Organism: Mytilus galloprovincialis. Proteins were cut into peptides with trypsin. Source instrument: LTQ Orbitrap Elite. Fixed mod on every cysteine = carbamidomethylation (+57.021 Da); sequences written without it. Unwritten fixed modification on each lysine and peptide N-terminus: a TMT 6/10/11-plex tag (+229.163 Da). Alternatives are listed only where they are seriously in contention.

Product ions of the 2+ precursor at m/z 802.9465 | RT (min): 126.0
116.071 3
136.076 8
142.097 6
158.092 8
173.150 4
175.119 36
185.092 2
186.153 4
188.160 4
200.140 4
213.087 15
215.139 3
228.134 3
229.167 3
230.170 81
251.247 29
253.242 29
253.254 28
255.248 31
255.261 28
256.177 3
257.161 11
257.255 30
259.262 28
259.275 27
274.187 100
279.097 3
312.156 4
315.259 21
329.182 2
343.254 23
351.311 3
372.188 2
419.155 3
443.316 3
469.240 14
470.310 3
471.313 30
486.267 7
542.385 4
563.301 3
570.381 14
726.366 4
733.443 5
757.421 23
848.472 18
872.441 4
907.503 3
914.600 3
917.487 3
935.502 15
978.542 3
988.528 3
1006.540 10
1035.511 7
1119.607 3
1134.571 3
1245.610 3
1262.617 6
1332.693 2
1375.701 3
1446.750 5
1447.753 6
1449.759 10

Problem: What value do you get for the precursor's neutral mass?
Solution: That works out to 1603.878 Da: (m/z − 1.00728) × 2.

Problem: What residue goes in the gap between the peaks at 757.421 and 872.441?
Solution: Observed 115.020, residue mass 115.027, matched to aspartate (D).

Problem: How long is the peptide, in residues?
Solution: 12 residues in total.

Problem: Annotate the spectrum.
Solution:
  175.12 y1
  274.19 y2
  486.27 y4
  757.42 y7
  872.44 y8
  1035.51 y9
  1134.57 y10
  343.25 b1
  471.31 b2
  570.38 b3
  733.44 b4
  848.47 b5
  935.50 b6
  1006.54 b7
  158.09 y1-NH3
  256.18 y2-H2O
  257.16 y2-NH3
  372.19 y3-NH3
  469.24 y4-NH3
  1245.61 y11-NH3
  917.49 b6-H2O
  988.53 b7-H2O
  315.26 a1
  443.32 a2
  542.39 a3
  907.50 a6
  978.54 a7
  185.09 int. PD-CO
  200.14 int. QV-CO
  213.09 int. PD
  228.13 int. QV
  279.10 int. YD
  312.16 int. PDV
  136.08 imm Y
  230.17 whole tag

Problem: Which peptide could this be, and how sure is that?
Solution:
  IQVYDSALPDVR (very high, 99%)